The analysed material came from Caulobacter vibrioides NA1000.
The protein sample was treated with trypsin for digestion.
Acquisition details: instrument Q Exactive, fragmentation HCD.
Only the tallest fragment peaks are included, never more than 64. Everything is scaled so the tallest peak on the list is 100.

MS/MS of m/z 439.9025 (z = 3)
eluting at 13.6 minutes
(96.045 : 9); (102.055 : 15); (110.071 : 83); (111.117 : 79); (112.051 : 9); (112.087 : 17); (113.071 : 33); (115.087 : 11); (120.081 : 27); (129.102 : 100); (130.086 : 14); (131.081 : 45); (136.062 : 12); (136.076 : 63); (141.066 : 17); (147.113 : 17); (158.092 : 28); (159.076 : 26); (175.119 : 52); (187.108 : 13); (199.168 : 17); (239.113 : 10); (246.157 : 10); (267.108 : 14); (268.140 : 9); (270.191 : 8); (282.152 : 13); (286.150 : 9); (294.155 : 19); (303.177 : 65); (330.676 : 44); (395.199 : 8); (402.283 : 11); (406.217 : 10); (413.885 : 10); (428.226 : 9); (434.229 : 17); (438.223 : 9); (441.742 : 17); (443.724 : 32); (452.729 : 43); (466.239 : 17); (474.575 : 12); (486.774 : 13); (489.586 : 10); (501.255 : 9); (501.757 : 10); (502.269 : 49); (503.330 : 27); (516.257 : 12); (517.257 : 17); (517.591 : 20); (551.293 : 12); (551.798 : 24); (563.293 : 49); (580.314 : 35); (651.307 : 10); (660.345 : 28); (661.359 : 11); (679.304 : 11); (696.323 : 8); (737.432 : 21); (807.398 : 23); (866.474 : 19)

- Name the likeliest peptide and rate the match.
  GTGVHESFTVRK (prob. 99%)

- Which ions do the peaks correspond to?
  102.055 imm(E), 110.071 imm(H), 112.087 imm(R-NH3), 120.081 imm(F), 129.102 y(1)-H2O, 130.086 y(1)-NH3, 131.081 a(2), 141.066 b(2)-H2O, 147.113 y(1), 159.076 b(2), 294.155 int GVH, 402.283 y(3), 434.229 precursor-NH3+++, 502.269 y(8)++, 503.330 y(4), 580.314 y(10)++, 737.432 y(6), 866.474 y(7)

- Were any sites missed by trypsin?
  1 left uncut: after R11.

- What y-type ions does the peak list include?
  y1, y3, y4, y6, y7, y8 and y10.